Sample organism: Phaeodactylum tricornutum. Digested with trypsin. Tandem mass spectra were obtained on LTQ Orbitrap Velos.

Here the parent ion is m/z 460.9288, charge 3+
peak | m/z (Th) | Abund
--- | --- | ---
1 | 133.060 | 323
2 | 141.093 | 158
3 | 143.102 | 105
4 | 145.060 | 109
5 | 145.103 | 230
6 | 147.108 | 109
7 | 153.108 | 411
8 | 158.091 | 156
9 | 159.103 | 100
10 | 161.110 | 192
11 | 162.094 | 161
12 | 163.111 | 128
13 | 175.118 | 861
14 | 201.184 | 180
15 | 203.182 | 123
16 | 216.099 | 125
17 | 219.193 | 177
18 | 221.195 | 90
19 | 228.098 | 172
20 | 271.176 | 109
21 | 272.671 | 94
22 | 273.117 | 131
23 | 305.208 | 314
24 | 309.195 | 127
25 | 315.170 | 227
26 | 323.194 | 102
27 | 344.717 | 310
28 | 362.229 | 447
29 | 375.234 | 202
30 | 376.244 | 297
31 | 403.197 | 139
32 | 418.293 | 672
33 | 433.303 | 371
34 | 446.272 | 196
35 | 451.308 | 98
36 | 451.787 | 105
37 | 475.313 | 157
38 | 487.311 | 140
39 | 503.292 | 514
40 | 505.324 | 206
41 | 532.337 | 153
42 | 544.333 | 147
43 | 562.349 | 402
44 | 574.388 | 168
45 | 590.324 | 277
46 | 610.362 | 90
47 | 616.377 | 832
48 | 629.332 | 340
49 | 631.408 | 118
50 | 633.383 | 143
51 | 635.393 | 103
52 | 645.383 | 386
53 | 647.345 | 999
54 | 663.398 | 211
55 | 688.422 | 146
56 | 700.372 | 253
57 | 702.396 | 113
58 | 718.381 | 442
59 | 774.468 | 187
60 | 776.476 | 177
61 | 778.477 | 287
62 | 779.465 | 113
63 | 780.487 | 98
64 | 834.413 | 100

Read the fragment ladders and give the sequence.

The 3+ precursor ion, m/z 460.9288, has neutral mass 1379.765 Da.

The y series is read from the C-terminus and starts from water plus a proton (19.018):
y1 175.118: +156.100 = R
y3 375.234: +200.116 = perhaps L/I + S, or T + V (order unknown)
y4 446.272: +71.038 = A
y5 503.292: +57.020 = G
y6 590.324: +87.032 = S
y7 647.345: +57.021 = G
y8 718.381: +71.036 = A
Gap from the last y ion to MH+: 662.39 = an open gap

b series from the N-terminal end, starting value H+ (1.007):
b1 418.293: +417.286 = L/I with the terminal +304.21
b2 505.324: +87.031 = S
b3 562.349: +57.025 = G
b4 663.398: +101.049 = T

The steps fix [+304.2054]-LSGTAGSGA{200.116}R, where a mass stands for residues that they leave open. Leu and Ile weigh the same, so both are written L.

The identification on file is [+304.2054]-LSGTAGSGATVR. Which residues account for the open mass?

200.116 Da is TV, whose residues add up to 200.116.
The peptide's calculated mass is 1379.768 Da.

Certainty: 99%
Peak annotations: 145.060 (SG internal), 158.091 (y1-NH3), 175.118 (y1), 216.099 (AGS internal), 273.117 (AGSG internal), 315.170 (y7-H2O²⁺), 375.234 (y3), 418.293 (b1), 446.272 (y4), 503.292 (y5), 505.324 (b2), 544.333 (b3-H2O), 562.349 (b3), 590.324 (y6), 629.332 (y7-H2O), 645.383 (b4-H2O), 647.345 (y7), 663.398 (b4), 700.372 (y8-H2O), 718.381 (y8)